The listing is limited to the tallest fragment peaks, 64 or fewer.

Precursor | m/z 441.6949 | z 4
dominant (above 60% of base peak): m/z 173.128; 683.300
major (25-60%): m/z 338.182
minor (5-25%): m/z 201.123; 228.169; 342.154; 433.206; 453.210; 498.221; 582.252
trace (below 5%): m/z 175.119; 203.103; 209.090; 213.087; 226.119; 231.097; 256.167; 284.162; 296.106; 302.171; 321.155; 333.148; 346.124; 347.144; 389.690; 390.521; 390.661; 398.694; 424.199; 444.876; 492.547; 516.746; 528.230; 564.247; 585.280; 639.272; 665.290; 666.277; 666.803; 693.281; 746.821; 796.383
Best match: DGVC[Carbamidomethyl]YHQRPDETMR
Chance of being right: 0.90
PTMs: carbamidomethylation on C4
Theoretical neutral mass: 1762.7515 Da
Error: -0.6 ppm
Backbone bonds with an ion: 5 of 13
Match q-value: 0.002
Protein match: Transmembrane protein 190 (TMEM190, A0A3Q2HJ43)
Species: Equus caballus
Precursor neutral mass: 1762.750 Da
Order not shown by the fragments: D1-V3, Q7-M13
Fragment assignments:
ion	m/z
y_1	175.119
y_8^2+	516.746
y_9^2+	585.280
y_9^3+	390.521
y_10^2+	666.803
y_10^3+	444.876
y_11^2+	746.821
y_11^3+	498.221

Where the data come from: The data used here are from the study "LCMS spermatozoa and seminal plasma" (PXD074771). Sample source (organism): Equus caballus. Paired proteomic comparison of seminal plasma and spermatozoa fractions obtained from the same ejaculates of adult stallions. The aim is to compare abundance-based functional specialization between the two semen compartments. Ejaculates separated into seminal plasma and sperm pellet; proteins digested and analysed by Vanquish nanoLC with Orbitrap Exploris 240 in DDA mode; Sequest HT search against horse UniProt proteome, 1% FDR. Experimental condition: material: spermatozoa (semen pellet). Proteolysis: trypsin. Fragmentation by HCD.